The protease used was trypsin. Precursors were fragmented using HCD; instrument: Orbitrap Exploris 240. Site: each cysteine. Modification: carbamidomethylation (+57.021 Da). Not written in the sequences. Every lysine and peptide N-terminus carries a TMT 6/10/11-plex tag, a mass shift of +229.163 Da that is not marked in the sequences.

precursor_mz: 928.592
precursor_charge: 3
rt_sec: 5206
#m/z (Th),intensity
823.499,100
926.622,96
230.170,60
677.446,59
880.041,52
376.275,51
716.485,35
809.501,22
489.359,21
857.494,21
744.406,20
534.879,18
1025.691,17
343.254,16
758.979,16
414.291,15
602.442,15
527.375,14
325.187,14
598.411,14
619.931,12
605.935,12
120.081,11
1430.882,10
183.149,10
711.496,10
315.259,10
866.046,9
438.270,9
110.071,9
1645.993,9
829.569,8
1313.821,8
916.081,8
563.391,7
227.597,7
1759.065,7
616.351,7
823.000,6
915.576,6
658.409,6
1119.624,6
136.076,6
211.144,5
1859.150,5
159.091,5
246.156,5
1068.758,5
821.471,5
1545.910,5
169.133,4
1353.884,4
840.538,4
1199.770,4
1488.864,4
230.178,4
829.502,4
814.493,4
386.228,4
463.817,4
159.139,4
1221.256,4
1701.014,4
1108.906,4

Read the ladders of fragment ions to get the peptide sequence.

In neutral form, the 3+ precursor at m/z 928.592 has a mass of 2782.754 Da.

y ladder, read from the C-terminal end, beginning with water plus a proton (19.018):
y1 376.275: +357.257 = K(+229.16)
y2 489.359: +113.084 = L/I
y3 602.442: +113.083 = L/I
y4 716.485: +114.043 = N
y5 829.569: +113.084 = L/I
y6 926.622: +97.053 = P
y7 1025.691: +99.069 = V
y? 1430.882: +405.191 = unidentified residues
y? 1545.910: +115.028 = D
Step from the final y ion to the whole peptide (MH+): 1237.85 = unidentified residues

b ions in order from the N-terminus, measured from a proton (1.007):
b1 343.254: +342.247 = L/I with the terminal +229.16
b2 414.291: +71.037 = A
b3 527.375: +113.084 = L/I
b4 598.411: +71.036 = A
b5 711.496: +113.085 = L/I
b6 1068.758: +357.262 = K(+229.16)
b? 1353.884: +285.126 = a gap that fits E + R (order open)
b? 1645.993: +292.109 = a gap that fits E + Y (order open)
b? 1759.065: +113.072 = L/I

The complement of y 1545.910 lies 170.10 from b 1068.758: a gap that fits A + V, or G + L/I (order open)

Reading, N- to C-terminus: LALALK(170.10 Da)D(292.109 Da)LVPLNLLK (unresolved stretches are given as masses). Each L may be isoleucine.

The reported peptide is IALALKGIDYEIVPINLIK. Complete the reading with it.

170.10 = GI (calculated 170.106)
292.109 = YE (calculated 292.106)
Its calculated mass is 2782.754 Da, and the precursor gives 2782.754.

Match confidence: very high
Fragment annotation: 136.076 -> Y immonium | 183.149 -> internal-PI-CO | 211.144 -> internal-PI | 230.170 -> whole tag | 315.259 -> a1+ | 325.187 -> internal-PIN | 343.254 -> b1+ | 376.275 -> y1+ | 414.291 -> b2+ | 438.270 -> internal-PINL | 463.817 -> y6++ | 489.359 -> y2+ | 527.375 -> b3+ | 534.879 -> b6++ | 563.391 -> b7++ | 598.411 -> b4+ | 602.442 -> y3+ | 619.931 -> b8++ | 677.446 -> b9++ | 711.496 -> b5+ | 716.485 -> y4+ | 758.979 -> b10++ | 814.493 -> b11-H2O++ | 823.499 -> b11++ | 829.569 -> y5+ | 880.041 -> b12++ | 926.622 -> y6+ | 1025.691 -> y7+ | 1068.758 -> b6+ | 1221.256 -> y18++ | 1353.884 -> b9+ | 1430.882 -> y10+ | 1545.910 -> y11+ | 1645.993 -> b11+ | 1759.065 -> b12+